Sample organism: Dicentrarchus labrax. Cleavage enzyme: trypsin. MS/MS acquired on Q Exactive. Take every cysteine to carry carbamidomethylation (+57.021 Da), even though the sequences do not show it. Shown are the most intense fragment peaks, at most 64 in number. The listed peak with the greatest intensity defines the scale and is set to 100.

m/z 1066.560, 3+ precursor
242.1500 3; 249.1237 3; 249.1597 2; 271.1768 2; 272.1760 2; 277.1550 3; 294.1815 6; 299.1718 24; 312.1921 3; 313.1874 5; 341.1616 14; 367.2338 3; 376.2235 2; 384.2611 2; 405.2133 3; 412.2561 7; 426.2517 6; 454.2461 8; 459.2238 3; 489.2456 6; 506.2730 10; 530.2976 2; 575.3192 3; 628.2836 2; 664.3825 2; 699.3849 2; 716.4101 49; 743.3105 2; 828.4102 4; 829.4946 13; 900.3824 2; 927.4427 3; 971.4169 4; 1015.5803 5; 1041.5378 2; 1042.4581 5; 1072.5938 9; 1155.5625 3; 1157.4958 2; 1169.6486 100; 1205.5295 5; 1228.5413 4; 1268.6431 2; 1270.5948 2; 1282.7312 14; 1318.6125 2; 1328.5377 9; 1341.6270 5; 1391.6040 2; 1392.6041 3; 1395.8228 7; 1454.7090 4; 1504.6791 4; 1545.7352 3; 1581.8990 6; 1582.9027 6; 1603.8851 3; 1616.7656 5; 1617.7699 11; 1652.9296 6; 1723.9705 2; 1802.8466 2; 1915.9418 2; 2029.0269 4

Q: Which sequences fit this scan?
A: VAQLYADLDGGFSHAAWLLPGWLPLPSFR (confident)

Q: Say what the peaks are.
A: {"506.2730": "y4", "716.4101": "y6 +PL", "829.4946": "y7 +L", "1015.5803": "y8 +W", "1072.5938": "y9 +G", "1169.6486": "y10 +P", "1282.7312": "y11 +L", "1395.8228": "y12 +L", "1581.8990": "y13 +W", "1652.9296": "y14 +A", "1723.9705": "y15 +A", "299.1718": "b3 +VAQ", "412.2561": "b4 +L", "575.3192": "b5 +Y", "1545.7352": "b15", "1616.7656": "b16 +A", "1802.8466": "b17 +W", "1915.9418": "b18 +L", "2029.0269": "b19 +L", "489.2456": "y4-NH3", "699.3849": "y6-NH3", "271.1768": "a3", "384.2611": "a4", "242.1500": "QL internal", "249.1597": "LY-CO internal", "277.1550": "LY internal", "313.1874": "AQL internal", "341.1616": "PGW internal", "405.2133": "QLY internal", "454.2461": "LPGW internal", "664.3825": "PGWLPL internal", "1582.9027": "y13 M+1"}

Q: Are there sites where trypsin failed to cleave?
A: Zero.